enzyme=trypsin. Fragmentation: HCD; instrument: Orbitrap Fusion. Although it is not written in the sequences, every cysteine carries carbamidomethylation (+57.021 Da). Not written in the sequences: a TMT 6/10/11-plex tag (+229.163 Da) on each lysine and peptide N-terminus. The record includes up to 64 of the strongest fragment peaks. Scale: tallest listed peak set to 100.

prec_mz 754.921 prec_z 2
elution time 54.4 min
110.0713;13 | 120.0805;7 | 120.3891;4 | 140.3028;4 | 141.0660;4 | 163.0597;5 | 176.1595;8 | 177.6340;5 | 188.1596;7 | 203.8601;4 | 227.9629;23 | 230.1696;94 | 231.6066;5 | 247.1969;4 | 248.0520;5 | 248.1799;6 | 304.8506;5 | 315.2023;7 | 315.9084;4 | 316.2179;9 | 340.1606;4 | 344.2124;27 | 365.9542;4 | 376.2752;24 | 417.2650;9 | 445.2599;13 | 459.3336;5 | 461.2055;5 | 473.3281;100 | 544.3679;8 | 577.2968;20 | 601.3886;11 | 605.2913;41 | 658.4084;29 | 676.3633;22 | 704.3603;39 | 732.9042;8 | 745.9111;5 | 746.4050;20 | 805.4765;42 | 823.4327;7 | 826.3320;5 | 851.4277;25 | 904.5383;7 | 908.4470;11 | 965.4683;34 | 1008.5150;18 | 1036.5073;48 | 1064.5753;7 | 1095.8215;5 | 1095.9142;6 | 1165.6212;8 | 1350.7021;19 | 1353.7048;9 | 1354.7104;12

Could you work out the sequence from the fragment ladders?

For the precursor at m/z 754.921 in charge state 2+, the neutral mass is 1507.827 Da.

Here is the y series, read from the C-terminus and starting from water plus a proton (19.018):
y1 376.2752: +357.2574 = K(+229.16)
y2 473.3281: +97.0529 = P
y3 544.3679: +71.0398 = A
y4 601.3886: +57.0207 = G
y5 658.4084: +57.0198 = G
y6 805.4765: +147.0681 = F
y7 904.5383: +99.0618 = V
y8 1064.5753: +160.0370 = C(+57.02)
y9 1165.6212: +101.0459 = T
The gap from the last y ion to the whole peptide (MH+) is 343.21, which corresponds to N with the terminal +229.16

b ions: N-terminus first, starting mass one proton (1.007):
b1 344.2124: +343.2051 = N with the terminal +229.16
b2 445.2599: +101.0475 = T
b3 605.2913: +160.0314 = C(+57.02)
b4 704.3603: +99.0690 = V
b5 851.4277: +147.0674 = F
b6 908.4470: +57.0193 = G
b7 965.4683: +57.0213 = G
b8 1036.5073: +71.0390 = A
MH+ - H2O - last b ion: 454.32 = a gap consistent with K(+229.16) + P

The matched peptide is NTCVFGGAPK, calculated mass 1507.822 Da.

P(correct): 99%
Marked peaks: 120.0805 (immonium F), 230.1696 (intact tag), 316.2179 (a1+), 344.2124 (b1+), 376.2752 (y1+), 417.2650 (a2+), 445.2599 (b2+), 473.3281 (y2+), 544.3679 (y3+), 577.2968 (a3+), 601.3886 (y4+), 605.2913 (b3+), 658.4084 (y5+), 676.3633 (a4+), 704.3603 (b4+), 745.9111 (prec-H2O++), 746.4050 (prec-NH3++), 805.4765 (y6+), 823.4327 (a5+), 851.4277 (b5+), 904.5383 (y7+), 908.4470 (b6+), 965.4683 (b7+), 1008.5150 (a8+), 1036.5073 (b8+), 1064.5753 (y8+), 1165.6212 (y9+)